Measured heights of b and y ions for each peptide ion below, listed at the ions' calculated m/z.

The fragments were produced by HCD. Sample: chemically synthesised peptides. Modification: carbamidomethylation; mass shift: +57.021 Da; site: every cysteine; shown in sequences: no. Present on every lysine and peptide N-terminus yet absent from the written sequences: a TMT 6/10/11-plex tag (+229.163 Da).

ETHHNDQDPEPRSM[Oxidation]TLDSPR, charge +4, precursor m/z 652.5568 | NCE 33
359.204=10% = y(3),
367.693=6% = b(4)++,
424.714=6% = b(5)++,
460.260=2% = b(2),
482.228=9% = b(6)++,
546.257=3% = b(7)++,
588.296=22% = y(10)++,
597.319=13% = b(3),
603.771=43% = b(8)++,
652.297=8% = b(9)++,
652.817=100% = y(11)++,
670.969=6% = y(17)+++,
701.343=35% = y(12)++,
716.818=13% = b(10)++,
734.378=2% = b(4),
750.341=5% = b(17)+++,
758.857=1% = y(13)++,
822.886=2% = y(14)++,
880.399=3% = y(15)++,
937.421=4% = y(16)++

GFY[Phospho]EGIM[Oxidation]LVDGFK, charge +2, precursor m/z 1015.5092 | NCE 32
287.192=9% = b(1),
376.276=34% = y(1),
434.260=10% = b(2),
523.344=5% = y(2),
580.366=100% = y(3),
677.290=8% = b(3),
695.393=22% = y(4),
794.461=9% = y(5),
806.332=17% = b(4),
863.354=9% = b(5),
907.545=12% = y(6),
976.438=19% = b(6),
1054.580=5% = y(7),
1123.473=6% = b(7),
1335.626=6% = b(9),
1450.653=12% = b(10)

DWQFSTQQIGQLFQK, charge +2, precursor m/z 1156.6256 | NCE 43
345.197=100% = b(1),
376.276=35% = y(1),
504.334=16% = y(2),
531.276=30% = b(2),
651.403=14% = y(3),
659.335=41% = b(3),
764.487=6% = y(4),
806.403=13% = b(4),
893.435=8% = b(5),
949.567=6% = y(6),
994.483=4% = b(6),
1062.651=2% = y(7),
1122.542=4% = b(7),
1250.600=3% = b(8)

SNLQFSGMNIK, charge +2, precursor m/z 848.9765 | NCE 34
317.202=30% = b(1),
376.276=100% = y(1),
431.245=49% = b(2),
489.360=27% = y(2),
544.329=47% = b(3),
603.403=29% = y(3),
672.388=74% = b(4),
734.443=10% = y(4),
791.465=42% = y(5),
819.456=35% = b(5),
878.497=50% = y(6),
906.488=17% = b(6),
963.510=14% = b(7),
1025.565=38% = y(7),
1094.550=13% = b(8),
1153.624=21% = y(8),
1208.593=25% = b(9),
1266.708=10% = y(9),
1321.677=15% = b(10),
1380.751=8% = y(10)

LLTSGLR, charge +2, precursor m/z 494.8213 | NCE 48
175.119=100% = y(1),
288.203=5% = y(2),
343.254=78% = b(1),
345.224=9% = y(3),
432.257=11% = y(4),
456.338=43% = b(2),
533.304=10% = y(5),
557.386=23% = b(3),
644.418=21% = b(4),
646.388=13% = y(6),
701.440=20% = b(5)

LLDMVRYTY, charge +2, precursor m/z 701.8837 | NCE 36
182.081=8% = y(1),
283.129=14% = y(2),
343.254=30% = b(1),
446.192=2% = y(3),
456.338=15% = b(2),
479.291=37% = b(6)++,
560.823=7% = b(7)++,
571.365=100% = b(3),
602.293=5% = y(4),
611.347=11% = b(8)++,
801.474=30% = b(5),
832.402=90% = y(6),
947.429=21% = y(7),
1060.513=40% = y(8)

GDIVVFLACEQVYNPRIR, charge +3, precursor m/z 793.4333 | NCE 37
175.119=43% = y(1),
271.182=19% = y(4)++,
287.192=5% = b(1),
288.203=10% = y(2),
328.204=6% = y(5)++,
402.219=41% = b(2),
409.735=8% = y(6)++,
459.269=2% = y(7)++,
515.303=41% = b(3),
523.299=22% = y(8)++,
541.357=14% = y(4),
587.820=2% = y(9)++,
614.371=82% = b(4),
655.400=7% = y(5),
667.835=8% = y(10)++,
703.354=10% = y(11)++,
713.440=100% = b(5),
759.896=3% = y(12)++,
818.463=16% = y(6),
833.430=7% = y(13)++,
860.508=70% = b(6),
882.964=7% = y(14)++,
917.532=6% = y(7),
932.499=5% = y(15)++,
973.592=18% = b(7),
989.041=12% = y(16)++,
1044.629=14% = b(8),
1046.048=6% = b(16)++,
1102.590=4% = b(17)++,
1174.633=3% = y(9),
1334.663=6% = y(10),
1405.700=3% = y(11)

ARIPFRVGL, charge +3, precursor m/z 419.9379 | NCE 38
132.102=22% = y(1),
189.123=20% = y(2),
229.158=96% = b(2)++,
285.700=15% = b(3)++,
301.207=22% = b(1),
334.226=8% = b(4)++,
344.711=17% = y(6)++,
407.760=21% = b(5)++,
444.293=12% = y(4),
457.308=9% = b(2),
563.856=3% = b(8)++,
591.361=40% = y(5),
688.414=100% = y(6),
801.498=13% = y(7),
814.514=3% = b(5)